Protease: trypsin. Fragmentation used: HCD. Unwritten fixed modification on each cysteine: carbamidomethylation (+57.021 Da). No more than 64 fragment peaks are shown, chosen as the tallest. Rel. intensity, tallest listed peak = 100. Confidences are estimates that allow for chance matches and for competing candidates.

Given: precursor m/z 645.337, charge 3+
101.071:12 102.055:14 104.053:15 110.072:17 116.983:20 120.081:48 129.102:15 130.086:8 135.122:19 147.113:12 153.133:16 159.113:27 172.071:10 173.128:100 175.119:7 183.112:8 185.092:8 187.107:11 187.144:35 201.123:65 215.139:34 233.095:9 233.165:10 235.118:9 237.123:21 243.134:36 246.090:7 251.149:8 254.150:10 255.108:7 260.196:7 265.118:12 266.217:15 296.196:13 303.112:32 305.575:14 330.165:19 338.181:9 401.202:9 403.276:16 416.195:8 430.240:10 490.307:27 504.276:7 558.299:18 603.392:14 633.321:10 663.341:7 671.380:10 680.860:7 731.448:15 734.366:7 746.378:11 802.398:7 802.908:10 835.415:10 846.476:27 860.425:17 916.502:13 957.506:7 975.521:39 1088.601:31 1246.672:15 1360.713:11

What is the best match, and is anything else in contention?
ISIEMNGTLEDQLSHLK(+6.02)
Estimated probability: 0.99

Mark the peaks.
y1 at 153.133 | y2 at 266.217 | y3 at 403.276 | y4 at 490.307 | y5 at 603.392 | y6 at 731.448 | y7 at 846.476 | y8 at 975.521 | y9 at 1088.601 | y11 at 1246.672 | y12 at 1360.713 | y12 2+ at 680.860 | y13 2+ at 746.378 | b2 at 201.123 | y1-H2O at 135.122 | y8-H2O at 957.506 | b2-H2O at 183.112 | b3-H2O at 296.196 | a2 at 173.128 | int NG at 172.071 | int TL-CO at 187.144 | int TL at 215.139 | int IE at 243.134 | int MN at 246.090 | int HL at 251.149 | int MNG at 303.112 | int SIE at 330.165 | int LSH at 338.181 | int GTLE at 401.202 | immonium Q at 101.071 | immonium E at 102.055 | immonium M at 104.053 | immonium H at 110.072

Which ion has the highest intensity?
What appears at m/z 173.128 is a2, namely the first 2 residues (IS), charge 1+, minus CO.

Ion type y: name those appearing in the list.
y1, y2, y3, y4, y5, y6, y7, y8, y9, y11, y12 and y13.

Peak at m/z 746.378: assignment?
Identity of m/z 746.378: y13 2+ - the last 13 residues (MNGTLEDQLSHLK), charge 2+.

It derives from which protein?
Alpha-actinin-4 (Actn4, P57780), residues 676 to 692.